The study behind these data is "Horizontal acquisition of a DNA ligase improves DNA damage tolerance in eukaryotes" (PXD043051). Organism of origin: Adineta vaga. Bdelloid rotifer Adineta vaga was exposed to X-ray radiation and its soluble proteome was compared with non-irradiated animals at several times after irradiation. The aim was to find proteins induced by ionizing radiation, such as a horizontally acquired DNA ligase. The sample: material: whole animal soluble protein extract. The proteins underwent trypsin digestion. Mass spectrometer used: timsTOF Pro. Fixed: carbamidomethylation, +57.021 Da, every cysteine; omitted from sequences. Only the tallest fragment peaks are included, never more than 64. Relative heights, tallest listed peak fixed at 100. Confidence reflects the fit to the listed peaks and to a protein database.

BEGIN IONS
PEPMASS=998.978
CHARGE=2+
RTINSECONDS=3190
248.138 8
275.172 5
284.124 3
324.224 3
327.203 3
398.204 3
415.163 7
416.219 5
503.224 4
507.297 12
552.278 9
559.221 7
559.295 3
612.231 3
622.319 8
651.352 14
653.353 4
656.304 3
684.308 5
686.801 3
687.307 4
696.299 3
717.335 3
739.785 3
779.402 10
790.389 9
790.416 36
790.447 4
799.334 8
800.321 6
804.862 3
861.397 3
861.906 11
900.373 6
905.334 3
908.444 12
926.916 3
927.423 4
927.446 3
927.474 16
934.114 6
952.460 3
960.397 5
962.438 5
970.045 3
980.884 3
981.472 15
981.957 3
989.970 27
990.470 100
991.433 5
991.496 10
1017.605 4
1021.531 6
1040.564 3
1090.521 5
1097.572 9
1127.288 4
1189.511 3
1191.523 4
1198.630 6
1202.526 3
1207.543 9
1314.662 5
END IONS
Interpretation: QFSSAYDTGLHPADFVNK
Posterior probability: 99%
Mods: none
Formula: C90H129N23O29
Calculated monoisotopic mass: 1995.9327 Da
Backbone bonds with an ion: 9 of 17
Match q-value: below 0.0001
Fragment matches: 248.138 (a2), 284.124 (int. PAD), 503.224 (b5-H2O), 507.297 (y4), 622.319 (y5), 656.304 (a6), 684.308 (b6), 790.416 (y7), 799.334 (b7), 861.397 (y16^2), 900.373 (b8), 927.474 (y8), 989.970 (prec-H2O^2), 990.470 (prec-NH3^2), 1040.564 (y9), 1097.572 (y10), 1189.511 (b11-H2O), 1198.630 (y11), 1207.543 (b11)